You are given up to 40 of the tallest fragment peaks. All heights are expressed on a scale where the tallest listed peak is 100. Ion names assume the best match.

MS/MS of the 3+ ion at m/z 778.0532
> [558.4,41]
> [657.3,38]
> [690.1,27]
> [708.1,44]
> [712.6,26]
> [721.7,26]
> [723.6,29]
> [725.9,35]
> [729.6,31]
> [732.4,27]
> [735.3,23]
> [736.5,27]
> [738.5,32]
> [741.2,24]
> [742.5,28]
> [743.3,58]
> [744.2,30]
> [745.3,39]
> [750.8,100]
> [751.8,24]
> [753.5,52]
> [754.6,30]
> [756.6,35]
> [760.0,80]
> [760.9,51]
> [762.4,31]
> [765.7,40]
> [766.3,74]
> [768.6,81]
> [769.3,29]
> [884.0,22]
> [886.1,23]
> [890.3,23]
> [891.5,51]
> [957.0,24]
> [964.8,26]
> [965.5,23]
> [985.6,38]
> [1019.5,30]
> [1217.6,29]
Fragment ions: 690.1: y6, 558.4: y10^2, 657.3: y12^2 +PT, 1019.5: b9, 1217.6: b11 +PT, 721.7: y13^2 or b13^2, 890.3: b8 or y8, 985.6: y18^2 or b18^2
Hits:
1) FQSLIGDEEPTPQTVEVVMGR (90%)
Mods: none
Monoisotopic mass: 2331.1417 Da
Precursor error: -1.7 ppm
Matched intensity: 17%
Bond coverage: 3 of 20
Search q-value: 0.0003
Measured neutral mass: 2331.138 Da

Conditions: The digestion used trypsin. Precursors were fragmented using CID. Fragment masses are of low resolution, good to about 0.5 m/z.